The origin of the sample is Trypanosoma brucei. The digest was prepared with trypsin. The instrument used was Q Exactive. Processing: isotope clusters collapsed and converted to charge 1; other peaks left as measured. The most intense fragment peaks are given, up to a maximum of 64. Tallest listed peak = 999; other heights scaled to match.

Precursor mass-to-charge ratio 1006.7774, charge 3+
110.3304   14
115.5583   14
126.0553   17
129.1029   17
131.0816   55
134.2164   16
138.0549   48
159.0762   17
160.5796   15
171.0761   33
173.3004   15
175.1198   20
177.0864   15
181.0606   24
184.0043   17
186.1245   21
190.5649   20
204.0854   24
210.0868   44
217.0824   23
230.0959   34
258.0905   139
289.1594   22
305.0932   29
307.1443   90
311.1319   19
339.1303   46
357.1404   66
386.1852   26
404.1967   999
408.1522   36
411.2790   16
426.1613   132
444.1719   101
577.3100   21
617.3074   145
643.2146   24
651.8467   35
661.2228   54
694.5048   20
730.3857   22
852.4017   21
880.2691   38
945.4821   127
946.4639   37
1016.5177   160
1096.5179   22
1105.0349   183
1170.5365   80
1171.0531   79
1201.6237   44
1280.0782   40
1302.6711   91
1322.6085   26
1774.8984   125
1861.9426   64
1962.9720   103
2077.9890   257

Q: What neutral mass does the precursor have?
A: 3017.310 Da = 3 × (m/z − 1.00728).

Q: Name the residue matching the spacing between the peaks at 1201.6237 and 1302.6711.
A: Subtraction gives 101.0474, which matches the residue mass of threonine (T) (101.0477).

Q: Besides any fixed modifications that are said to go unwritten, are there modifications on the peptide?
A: Yes. Mods: carbamidomethylation on C7, carbamidomethylation on K19 and carbamidomethylation on C29.

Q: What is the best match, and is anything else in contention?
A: ESGTSGC[Carbamidomethyl]MMDTSGTNTVTK[Carbamidomethyl]AGGTIGGVPC[Carbamidomethyl]K
Conf.: strong

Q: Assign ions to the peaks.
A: 129.1029 is y1-18, 131.0816 is internal GT-28, 159.0762 is internal GT, 217.0824 is b2, 230.0959 is internal PC[Carbamidomethyl]-28, 258.0905 is internal PC[Carbamidomethyl], 305.0932 is internal SGC[Carbamidomethyl], 307.1443 is y2, 357.1404 is b4-18, 386.1852 is y3-18, 404.1967 is y3, 444.1719 is b5-18, 617.3074 is y6, 651.8467 is y13^2, 661.2228 is b7-18, 730.3857 is y7, 945.4821 is y10, 1016.5177 is y11, 1096.5179 is y22-17^2, 1105.0349 is y22^2, 1170.5365 is y23^2, 1201.6237 is y12, 1302.6711 is y13, 1322.6085 is y26^2, 1774.8984 is y18, 1861.9426 is y19, 1962.9720 is y20, 2077.9890 is y21

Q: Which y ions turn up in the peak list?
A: y2, y3, y6, y7, y10, y11, y12, y13, y18, y19, y20, y21, y22, y23 and y26.